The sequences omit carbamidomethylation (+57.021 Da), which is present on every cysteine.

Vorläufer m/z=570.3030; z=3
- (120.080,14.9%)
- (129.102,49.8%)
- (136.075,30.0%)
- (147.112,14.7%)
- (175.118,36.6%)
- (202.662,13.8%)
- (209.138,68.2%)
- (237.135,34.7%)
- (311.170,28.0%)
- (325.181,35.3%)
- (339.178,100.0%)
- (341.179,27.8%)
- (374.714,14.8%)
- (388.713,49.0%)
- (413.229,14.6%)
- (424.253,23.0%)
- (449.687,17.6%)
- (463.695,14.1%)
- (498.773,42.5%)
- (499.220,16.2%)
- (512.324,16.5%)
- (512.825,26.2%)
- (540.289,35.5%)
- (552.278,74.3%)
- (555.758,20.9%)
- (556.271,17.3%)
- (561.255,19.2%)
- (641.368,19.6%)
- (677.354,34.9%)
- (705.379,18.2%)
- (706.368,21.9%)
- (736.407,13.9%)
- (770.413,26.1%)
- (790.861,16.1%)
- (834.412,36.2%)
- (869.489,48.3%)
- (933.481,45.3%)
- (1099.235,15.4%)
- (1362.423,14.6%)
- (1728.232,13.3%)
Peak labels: F immonium 120.080, y1 175.118, a2 209.138, b2 237.135, b6(2+) 339.178, b7(2+) 388.713, b5 540.289, y6-CH4SO 641.368, b6 677.354, y6 705.379, y7-CH4SO 770.413, y7 834.412, y8 933.481
Suggested sequence: HVVFGHVVEGM(ox)NIVR, probability 99%
Mass error: -0.4 ppm | Explained intensity: 44% | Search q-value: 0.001 | Species: Caenorhabditis elegans | Precursor neutral mass: 1707.887 Da | Stretches of unproven order: H1-V2, V3-G5, G10-V14

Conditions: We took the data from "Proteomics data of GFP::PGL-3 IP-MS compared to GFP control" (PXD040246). The sample originates from Caenorhabditis elegans. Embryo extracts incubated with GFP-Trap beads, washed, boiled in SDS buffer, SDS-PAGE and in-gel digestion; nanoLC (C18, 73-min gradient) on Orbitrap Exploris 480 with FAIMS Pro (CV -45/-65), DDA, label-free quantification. Recorded for this sample: material: embryos; treatment: heat stress (26 °C); extract: GFP-Trap immunoprecipitation. Proteins were subjected to digestion with trypsin. Instrument = Orbitrap Exploris 480; fragmentation = HCD.